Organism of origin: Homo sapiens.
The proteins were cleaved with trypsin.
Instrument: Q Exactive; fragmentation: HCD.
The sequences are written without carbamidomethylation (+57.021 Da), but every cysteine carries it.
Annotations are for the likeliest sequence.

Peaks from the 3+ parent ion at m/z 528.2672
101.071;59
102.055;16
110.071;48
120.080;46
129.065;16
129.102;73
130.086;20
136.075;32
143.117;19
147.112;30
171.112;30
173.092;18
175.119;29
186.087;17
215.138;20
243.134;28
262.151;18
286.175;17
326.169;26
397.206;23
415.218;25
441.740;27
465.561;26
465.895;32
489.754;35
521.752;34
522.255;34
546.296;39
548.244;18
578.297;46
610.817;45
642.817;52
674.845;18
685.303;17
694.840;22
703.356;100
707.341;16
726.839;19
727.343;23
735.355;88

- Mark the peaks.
  175.119 [y1] | 441.740 [y7^2+] | 521.752 [y8^2+] | 578.297 [y9^2+] | 642.817 [y10^2+] | 735.355 [y12^2+] | 171.112 [b2] | 489.754 [y8-CH4SO^2+] | 546.296 [y9-CH4SO^2+] | 610.817 [y10-CH4SO^2+] | 703.356 [y12-CH4SO^2+] | 726.839 [y12-NH3^2+] | 143.117 [a2] | 101.071 [Q immonium] | 102.055 [E immonium] | 110.071 [H immonium] | 522.255 [y8^2+ M+1] | 727.343 [y12-NH3^2+ M+1]

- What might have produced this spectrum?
  LGQELCGM[Oxidation]LHRPR [near certain]

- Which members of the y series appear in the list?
  y1, y7, y8, y9, y10 and y12.